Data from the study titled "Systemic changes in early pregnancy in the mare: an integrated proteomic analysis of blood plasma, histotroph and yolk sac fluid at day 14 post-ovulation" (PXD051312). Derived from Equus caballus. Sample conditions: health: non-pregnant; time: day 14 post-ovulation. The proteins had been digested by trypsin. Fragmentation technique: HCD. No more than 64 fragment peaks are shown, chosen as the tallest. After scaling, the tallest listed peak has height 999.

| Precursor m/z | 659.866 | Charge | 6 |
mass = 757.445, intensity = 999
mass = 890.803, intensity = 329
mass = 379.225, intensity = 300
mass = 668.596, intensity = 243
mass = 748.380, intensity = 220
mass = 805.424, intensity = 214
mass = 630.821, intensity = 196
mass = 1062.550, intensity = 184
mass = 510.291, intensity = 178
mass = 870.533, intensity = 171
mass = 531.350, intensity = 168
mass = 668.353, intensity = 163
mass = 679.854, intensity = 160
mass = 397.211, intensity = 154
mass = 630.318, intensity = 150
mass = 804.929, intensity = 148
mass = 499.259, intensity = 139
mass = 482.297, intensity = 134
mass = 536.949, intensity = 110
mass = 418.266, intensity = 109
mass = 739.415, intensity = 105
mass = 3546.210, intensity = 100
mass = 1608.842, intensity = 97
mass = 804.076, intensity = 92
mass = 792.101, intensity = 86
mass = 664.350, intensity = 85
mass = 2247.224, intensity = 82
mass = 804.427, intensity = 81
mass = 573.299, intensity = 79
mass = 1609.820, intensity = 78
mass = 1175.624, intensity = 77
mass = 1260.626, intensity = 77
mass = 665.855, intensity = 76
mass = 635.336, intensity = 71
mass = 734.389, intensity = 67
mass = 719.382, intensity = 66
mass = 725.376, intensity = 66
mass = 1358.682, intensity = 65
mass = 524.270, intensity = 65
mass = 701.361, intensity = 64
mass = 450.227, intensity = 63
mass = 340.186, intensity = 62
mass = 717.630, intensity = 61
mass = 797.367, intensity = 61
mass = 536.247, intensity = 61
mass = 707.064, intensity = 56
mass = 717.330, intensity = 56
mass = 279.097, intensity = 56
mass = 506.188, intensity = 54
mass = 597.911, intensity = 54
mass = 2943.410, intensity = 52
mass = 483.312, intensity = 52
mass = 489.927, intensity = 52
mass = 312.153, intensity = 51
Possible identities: {"FLGNRHSSFVNVHLPKLSISGTYDLTSILPELGITK": 0.90}
Modified residues: none; Chemical formula: C181H289N47O52; Theoretical neutral mass: 3953.1415 Da; Explained intensity: 63%; Bond coverage: 12 of 35; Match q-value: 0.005; Measured neutral mass: 3953.152 Da; Order not fixed by the main ion series: F1-H6, F9-V10, P15-D24, L25-I28, P30-E31, G33-K36
Peak identities: 757.45 y(7), 890.80 b(24)^3, 379.23 y(7)^2, 748.38 b(13)^2, 805.42 b(14)^2+i, 630.82 b(11)^2+i, 510.29 int(PELGI), 870.53 y(8), 531.35 y(5), 679.85 b(12)^2, 397.21 int(PELG), 630.32 b(11)^2, 804.93 b(14)^2, 499.26 b(13)^3, 536.95 b(14)^3, 418.27 y(4), 1608.84 b(14), 573.30 b(10)^2, 725.38 b(6), 1358.68 b(12), 450.23 b(8)^2, 340.19 int(LPE), 279.10 int(YD), 483.31 y(9)-H2O^2